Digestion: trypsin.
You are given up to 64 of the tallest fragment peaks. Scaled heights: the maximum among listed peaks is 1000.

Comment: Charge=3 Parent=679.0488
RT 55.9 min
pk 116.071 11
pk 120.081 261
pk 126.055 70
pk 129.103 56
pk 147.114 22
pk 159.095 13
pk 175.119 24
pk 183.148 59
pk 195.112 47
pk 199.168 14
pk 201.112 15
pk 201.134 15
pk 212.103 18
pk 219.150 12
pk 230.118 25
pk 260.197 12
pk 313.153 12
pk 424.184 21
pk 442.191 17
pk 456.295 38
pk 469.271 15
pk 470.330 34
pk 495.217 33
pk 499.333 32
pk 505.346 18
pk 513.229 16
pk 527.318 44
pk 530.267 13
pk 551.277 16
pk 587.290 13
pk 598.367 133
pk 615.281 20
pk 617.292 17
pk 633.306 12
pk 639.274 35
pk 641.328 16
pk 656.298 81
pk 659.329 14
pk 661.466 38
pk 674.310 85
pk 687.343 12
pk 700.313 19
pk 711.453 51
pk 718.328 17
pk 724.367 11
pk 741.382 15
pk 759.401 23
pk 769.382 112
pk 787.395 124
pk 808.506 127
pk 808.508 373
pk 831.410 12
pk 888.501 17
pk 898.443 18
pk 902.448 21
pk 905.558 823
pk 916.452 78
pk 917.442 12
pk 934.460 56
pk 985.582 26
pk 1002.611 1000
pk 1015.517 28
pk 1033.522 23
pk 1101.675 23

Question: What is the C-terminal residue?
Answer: R, that is, arginine.

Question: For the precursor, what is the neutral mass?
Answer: The expression (m/z − 1.00728) × 3 evaluates to 2034.125 Da.

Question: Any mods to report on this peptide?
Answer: None.

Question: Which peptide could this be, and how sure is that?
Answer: QTGATASGIFVPPPIAAPAIR
Confidence in the match: 99%
Also possible: none

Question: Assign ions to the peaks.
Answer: {"imm. F": 120.081, "y1": 175.119, "PP internal": 195.112, "b2-H2O": 212.103, "b5-NH3": 442.191, "y4": 456.295, "b6-NH3": 513.229, "y6": 598.367, "b7": 617.292, "b8-H2O": 656.298, "b8": 674.310, "y7": 711.453, "a9": 759.401, "b9-H2O": 769.382, "b9": 787.395, "y8": 808.506, "y9": 905.558, "b10-H2O": 916.452, "b10-NH3": 917.442, "b10": 934.460, "y10-NH3": 985.582, "y10": 1002.611, "b11-H2O": 1015.517, "b11": 1033.522, "y11": 1101.675}